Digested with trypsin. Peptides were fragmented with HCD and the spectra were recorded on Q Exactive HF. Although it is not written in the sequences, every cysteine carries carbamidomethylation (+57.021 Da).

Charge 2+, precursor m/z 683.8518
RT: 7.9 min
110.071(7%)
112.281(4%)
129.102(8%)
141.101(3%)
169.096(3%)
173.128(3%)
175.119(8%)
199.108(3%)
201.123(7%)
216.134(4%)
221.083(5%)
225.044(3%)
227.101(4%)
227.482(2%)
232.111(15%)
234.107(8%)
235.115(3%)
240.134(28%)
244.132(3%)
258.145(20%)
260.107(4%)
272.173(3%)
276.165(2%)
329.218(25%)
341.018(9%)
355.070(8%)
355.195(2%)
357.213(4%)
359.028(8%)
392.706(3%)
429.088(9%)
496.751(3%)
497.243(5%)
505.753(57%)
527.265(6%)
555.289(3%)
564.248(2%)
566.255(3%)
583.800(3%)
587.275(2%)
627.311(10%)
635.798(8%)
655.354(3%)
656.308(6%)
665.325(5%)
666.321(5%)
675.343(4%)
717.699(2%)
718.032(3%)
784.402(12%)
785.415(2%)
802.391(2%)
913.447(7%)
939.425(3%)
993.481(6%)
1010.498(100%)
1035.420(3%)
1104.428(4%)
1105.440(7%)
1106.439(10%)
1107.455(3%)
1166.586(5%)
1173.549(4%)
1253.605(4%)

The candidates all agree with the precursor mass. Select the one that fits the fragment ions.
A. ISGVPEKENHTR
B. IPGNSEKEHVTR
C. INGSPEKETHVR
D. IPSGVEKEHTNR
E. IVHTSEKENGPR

The answer is ISGVPEKENHTR, option A. b and y ion matches: 17 for A, 5 for B, 3 for C, 9 for D and 4 for E.

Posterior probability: 0.99
Annotation:
175.119: y(1)
276.165: y(2)
527.265: y(4)
656.308: y(5)
784.402: y(6)
392.706: y(6)^2+
913.447: y(7)
1010.498: y(8)
505.753: y(8)^2+
555.289: y(9)^2+
1166.586: y(10)
583.800: y(10)^2+
1253.605: y(11)
627.311: y(11)^2+
201.123: b(2)
258.145: b(3)
357.213: b(4)
993.481: y(8)-17
496.751: y(8)-18^2+
497.243: y(8)-17^2+
240.134: b(3)-18
173.128: a(2)
329.218: a(4)
675.343: prec-17^2+
199.108: int(PE-28)
227.101: int(PE)
355.195: int(PEK)
110.071: imm. H